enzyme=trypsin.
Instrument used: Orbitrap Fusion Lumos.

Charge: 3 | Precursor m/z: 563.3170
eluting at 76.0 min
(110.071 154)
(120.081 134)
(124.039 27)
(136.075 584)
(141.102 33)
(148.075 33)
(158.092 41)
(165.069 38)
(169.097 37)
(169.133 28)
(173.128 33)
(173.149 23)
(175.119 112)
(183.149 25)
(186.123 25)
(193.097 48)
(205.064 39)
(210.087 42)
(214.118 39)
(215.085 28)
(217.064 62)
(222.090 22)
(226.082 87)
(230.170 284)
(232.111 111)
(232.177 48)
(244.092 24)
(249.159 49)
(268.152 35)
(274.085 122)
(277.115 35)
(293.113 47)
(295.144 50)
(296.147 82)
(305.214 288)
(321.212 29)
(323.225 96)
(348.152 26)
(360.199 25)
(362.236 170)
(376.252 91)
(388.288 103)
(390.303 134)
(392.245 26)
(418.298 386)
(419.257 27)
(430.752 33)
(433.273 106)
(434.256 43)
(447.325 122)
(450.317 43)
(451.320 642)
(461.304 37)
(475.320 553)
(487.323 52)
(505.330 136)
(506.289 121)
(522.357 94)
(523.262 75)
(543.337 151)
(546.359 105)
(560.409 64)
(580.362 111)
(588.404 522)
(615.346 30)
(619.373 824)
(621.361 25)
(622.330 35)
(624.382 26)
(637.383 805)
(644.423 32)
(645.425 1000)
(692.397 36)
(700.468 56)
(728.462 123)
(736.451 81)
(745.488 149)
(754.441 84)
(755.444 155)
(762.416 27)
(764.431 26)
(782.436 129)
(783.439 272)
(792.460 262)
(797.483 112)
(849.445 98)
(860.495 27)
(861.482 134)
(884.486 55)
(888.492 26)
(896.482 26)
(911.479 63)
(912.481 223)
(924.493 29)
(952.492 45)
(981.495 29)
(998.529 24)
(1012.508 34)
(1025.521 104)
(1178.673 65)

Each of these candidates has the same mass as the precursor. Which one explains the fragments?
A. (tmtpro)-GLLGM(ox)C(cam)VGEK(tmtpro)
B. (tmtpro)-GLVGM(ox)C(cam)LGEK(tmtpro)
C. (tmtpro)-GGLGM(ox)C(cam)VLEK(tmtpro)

The answer is A, (tmtpro)-GLLGM(ox)C(cam)VGEK(tmtpro). Matched ions (b and y): 11 for A, 5 for B and 4 for C.

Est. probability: 99%
What each peak is: int. GM(ox) (205.064), whole tag (305.214), b(1) (362.236), a(2) (447.325), y(1) (451.320), b(2) (475.320), a(3) (560.409), y(2) (580.362), b(3) (588.404), y(3)-H2O (619.373), y(3) (637.383), b(4) (645.425), b(5)-CH4SO (728.462), y(4) (736.451), b(5) (792.460), b(6)-CH4SO (888.492), y(5) (896.482), a(6) (924.493), b(6) (952.492)